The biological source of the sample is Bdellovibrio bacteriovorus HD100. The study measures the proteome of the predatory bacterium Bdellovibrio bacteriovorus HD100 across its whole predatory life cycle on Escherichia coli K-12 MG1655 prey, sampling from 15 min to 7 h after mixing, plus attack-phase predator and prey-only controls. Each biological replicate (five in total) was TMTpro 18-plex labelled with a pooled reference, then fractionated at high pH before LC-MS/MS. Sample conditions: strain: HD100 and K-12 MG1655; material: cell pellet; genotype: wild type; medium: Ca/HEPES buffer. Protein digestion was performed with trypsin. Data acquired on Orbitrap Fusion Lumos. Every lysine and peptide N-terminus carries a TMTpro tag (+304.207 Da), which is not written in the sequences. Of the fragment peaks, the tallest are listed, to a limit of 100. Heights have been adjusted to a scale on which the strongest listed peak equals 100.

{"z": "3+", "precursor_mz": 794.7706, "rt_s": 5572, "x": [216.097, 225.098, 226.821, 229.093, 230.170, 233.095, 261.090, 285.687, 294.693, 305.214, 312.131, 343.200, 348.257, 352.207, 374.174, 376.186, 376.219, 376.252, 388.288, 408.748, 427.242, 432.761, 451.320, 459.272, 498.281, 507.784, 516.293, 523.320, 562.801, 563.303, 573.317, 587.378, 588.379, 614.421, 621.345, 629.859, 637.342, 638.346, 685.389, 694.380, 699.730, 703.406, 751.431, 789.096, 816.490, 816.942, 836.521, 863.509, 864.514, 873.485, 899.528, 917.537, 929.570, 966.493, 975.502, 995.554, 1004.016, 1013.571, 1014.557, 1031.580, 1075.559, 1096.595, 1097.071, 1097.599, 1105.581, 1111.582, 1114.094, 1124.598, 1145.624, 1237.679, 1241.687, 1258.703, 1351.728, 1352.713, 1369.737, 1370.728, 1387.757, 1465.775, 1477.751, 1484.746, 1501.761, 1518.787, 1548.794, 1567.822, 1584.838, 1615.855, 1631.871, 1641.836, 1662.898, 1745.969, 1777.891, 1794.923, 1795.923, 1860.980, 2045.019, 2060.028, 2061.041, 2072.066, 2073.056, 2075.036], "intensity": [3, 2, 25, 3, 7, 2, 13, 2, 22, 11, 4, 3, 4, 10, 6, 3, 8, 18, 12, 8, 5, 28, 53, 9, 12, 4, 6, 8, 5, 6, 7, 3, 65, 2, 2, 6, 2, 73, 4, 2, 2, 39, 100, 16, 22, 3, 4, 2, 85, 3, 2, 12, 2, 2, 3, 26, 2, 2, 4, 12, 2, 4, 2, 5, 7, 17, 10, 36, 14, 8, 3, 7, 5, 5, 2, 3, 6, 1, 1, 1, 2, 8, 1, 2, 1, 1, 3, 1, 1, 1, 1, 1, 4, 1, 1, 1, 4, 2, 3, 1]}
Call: AFDIIMELNNTLDHK 0.99
Elemental formula: C94[13C]14H174N22[15N]4O31S; Calculated mass: 2381.2910 Da; Stretches of unproven order: none
Labelled peaks:
y1: 451.320
y2: 588.379
y2++: 294.693
y3: 703.406
y3++: 352.207
y4: 816.490
y4++: 408.748
y5: 917.537
y5++: 459.272
y6: 1031.580
y6++: 516.293
y7: 1145.624
y7++: 573.317
y8: 1258.703
y8++: 629.859
y9: 1387.757
y9++: 694.380
y10: 1518.787
y11: 1631.871
b1: 376.252
b2: 523.320
b3: 638.346
b4: 751.431
b5: 864.514
b6: 995.554
b7: 1124.598
b8: 1237.679
b9: 1351.728
b10: 1465.775
b13: 1794.923
b14++: 966.493
y3-H2O: 685.389
y3-H2O++: 343.200
y5-H2O: 899.528
y6-H2O: 1013.571
y6-NH3: 1014.557
y6-NH3++: 507.784
y8-NH3: 1241.687
y8-NH3++: 621.345
y9-H2O: 1369.737
y9-NH3: 1370.728
y10-NH3: 1501.761
b11-H2O: 1548.794
b13-NH3: 1777.891
a1: 348.257
a5: 836.521
precursor-NH3+++: 789.096
internal NT: 216.097
internal NN: 229.093
internal ME-CO: 233.095
internal ME: 261.090
internal IME: 374.174
internal FDI: 376.186
tag ion: 305.214